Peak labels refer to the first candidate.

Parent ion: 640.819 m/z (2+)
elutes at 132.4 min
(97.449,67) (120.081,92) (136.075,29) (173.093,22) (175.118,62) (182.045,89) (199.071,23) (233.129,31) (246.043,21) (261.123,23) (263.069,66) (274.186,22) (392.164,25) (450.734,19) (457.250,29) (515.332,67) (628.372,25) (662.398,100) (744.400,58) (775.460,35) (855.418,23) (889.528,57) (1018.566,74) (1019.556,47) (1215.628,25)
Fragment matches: y(1) (175.118), y(2) (274.186), y(4) (515.332), y(5) (662.398), y(7) (889.528), y(8) (1018.566), b(2) (263.069), b(2)-CH4SO (199.071), imm(F) (120.081)
Suggested sequence: DM(+15.99)ENLFQLVR 0.99
Intensity explained: 50%
Backbone bonds with an ion: 6 of 9
Source protein: ATP-dependent (S)-NAD(P)H-hydrate dehydratase (Naxd, Q9CZ42)
Residues: 45-54
Measured neutral mass: 1279.623 Da

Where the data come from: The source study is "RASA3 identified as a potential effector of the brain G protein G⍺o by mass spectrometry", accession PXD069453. Sample origin: Mus musculus. Sample details: material: whole brain lysate immunoprecipitate; treatment: control IgG IP; extract: gel plug in-gel tryptic digest. Peptides were generated by digestion with trypsin. The measurements were made on Q Exactive Plus.